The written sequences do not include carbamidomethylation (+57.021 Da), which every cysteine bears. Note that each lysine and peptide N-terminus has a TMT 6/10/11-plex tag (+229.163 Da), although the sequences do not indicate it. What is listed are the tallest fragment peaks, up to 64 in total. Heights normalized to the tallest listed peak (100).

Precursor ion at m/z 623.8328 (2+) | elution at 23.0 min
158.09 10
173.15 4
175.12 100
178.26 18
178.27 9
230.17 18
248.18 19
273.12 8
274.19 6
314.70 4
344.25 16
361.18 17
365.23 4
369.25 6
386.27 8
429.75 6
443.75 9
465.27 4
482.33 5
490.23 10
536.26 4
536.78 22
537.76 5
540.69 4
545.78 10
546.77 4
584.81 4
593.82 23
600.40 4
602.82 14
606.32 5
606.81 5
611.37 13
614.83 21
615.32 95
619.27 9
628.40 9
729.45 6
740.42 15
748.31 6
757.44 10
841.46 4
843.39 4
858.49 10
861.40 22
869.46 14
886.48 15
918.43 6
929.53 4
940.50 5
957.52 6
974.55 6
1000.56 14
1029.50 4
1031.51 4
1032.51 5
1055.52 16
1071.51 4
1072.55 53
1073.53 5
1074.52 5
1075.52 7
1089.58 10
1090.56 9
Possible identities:
1. RLEEEADR, probability 0.99
Modifications: only the fixed ones
Calculated monoisotopic mass: 1245.6516 Da
Share of listed intensity explained: 68%
Cleavages seen: 7 of 7
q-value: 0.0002
Neutral mass: 1245.651 Da
Fragment annotation: 158.09 -> y(1)-17; 175.12 -> y(1); 230.17 -> tag ion; 273.12 -> y(2)-17; 361.18 -> y(3); 386.27 -> b(1); 443.75 -> b(5)^2+; 482.33 -> b(2)-17; 490.23 -> y(4); 536.78 -> b(7)^2+; 600.40 -> a(3); 611.37 -> b(3)-17; 614.83 -> p-18^2+; 615.32 -> p-17^2+; 619.27 -> y(5); 628.40 -> b(3); 729.45 -> a(4); 740.42 -> b(4)-17; 748.31 -> y(6); 757.44 -> b(4); 843.39 -> y(7)-18; 858.49 -> a(5); 861.40 -> y(7); 869.46 -> b(5)-17; 886.48 -> b(5); 929.53 -> a(6); 940.50 -> b(6)-17; 957.52 -> b(6); 1055.52 -> b(7)-17; 1072.55 -> b(7)

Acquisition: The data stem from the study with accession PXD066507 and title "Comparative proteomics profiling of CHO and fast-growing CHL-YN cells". Derived from Cricetulus griseus. Sample details: tmt channels: CHO-K1-IgG cells, CHL-YN-IgG cells, lung tissue (triplicates); fraction: 12. Proteins were proteolysed with trypsin. Instrument = Orbitrap Fusion Lumos; fragmentation = HCD.